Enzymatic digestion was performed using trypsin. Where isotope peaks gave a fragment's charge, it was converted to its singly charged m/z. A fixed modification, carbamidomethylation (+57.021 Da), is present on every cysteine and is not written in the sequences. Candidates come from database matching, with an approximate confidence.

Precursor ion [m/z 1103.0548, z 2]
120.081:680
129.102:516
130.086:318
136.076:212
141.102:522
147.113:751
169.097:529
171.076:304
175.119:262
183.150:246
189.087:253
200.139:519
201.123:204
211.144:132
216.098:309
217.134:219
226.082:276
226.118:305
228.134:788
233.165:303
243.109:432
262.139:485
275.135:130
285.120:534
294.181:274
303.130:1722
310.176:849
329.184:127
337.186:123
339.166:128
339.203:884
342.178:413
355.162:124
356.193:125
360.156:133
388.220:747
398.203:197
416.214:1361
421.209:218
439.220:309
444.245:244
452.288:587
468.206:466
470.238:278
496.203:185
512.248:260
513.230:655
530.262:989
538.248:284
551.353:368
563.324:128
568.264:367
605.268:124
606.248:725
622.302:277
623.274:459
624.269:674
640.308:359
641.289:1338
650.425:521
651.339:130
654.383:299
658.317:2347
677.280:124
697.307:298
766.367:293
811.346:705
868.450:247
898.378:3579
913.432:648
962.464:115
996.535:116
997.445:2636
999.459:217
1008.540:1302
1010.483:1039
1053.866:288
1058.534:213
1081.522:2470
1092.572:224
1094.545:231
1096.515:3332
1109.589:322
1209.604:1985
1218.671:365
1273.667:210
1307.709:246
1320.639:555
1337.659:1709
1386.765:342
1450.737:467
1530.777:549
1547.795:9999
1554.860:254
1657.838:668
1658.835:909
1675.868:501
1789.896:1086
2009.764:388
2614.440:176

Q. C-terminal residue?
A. K, that is, lysine.

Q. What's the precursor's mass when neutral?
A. 2204.095 Da; that is (m/z − 1.00728) times 2.

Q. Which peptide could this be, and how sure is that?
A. STNLNQPIQIVVSNEEEYK
Estimated confidence: almost certain, 99%

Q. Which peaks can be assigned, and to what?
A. {"129.102": "y1-H2O", "130.086": "y1-NH3", "136.076": "imm. Y", "147.113": "y1", "171.076": "b2-H2O", "183.150": "PI-CO internal", "189.087": "b2", "200.139": "NL-CO internal", "211.144": "PI internal", "216.098": "TN internal", "226.118": "QP internal", "228.134": "NL internal", "243.109": "NQ internal", "275.135": "a3", "285.120": "b3-H2O", "303.130": "b3", "310.176": "y2", "329.184": "TNL internal", "339.203": "QPI internal", "342.178": "NLN internal", "356.193": "LNQ internal", "388.220": "a4", "398.203": "b4-H2O", "416.214": "b4", "421.209": "y3-H2O", "439.220": "y3", "452.288": "PIQI internal", "470.238": "NLNQ internal", "512.248": "b5-H2O", "513.230": "b5-NH3", "530.262": "b5", "551.353": "PIQIV internal", "568.264": "y4", "640.308": "b6-H2O", "641.289": "b6-NH3", "650.425": "PIQIVV internal", "658.317": "b6", "697.307": "y5", "811.346": "y6", "868.450": "b8", "898.378": "y7", "997.445": "y8", "1092.572": "b10-NH3", "1094.545": "prec-NH3^2", "1096.515": "y9", "1109.589": "b10", "1209.604": "y10", "1320.639": "y11-NH3", "1337.659": "y11", "1450.737": "y12", "1530.777": "y13-NH3", "1547.795": "y13", "1657.838": "y14-H2O", "1658.835": "y14-NH3", "1675.868": "y14", "1789.896": "y15"}

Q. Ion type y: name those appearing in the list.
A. y1, y2, y3, y4, y5, y6, y7, y8, y9, y10, y11, y12, y13, y14 and y15.

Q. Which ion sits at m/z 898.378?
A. m/z 898.378 is labelled y7, which refers to the last 7 residues (SNEEEYK), charge 1+.

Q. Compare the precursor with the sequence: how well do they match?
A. From the calculated m/z, 1103.0553, an error of -0.5 ppm follows.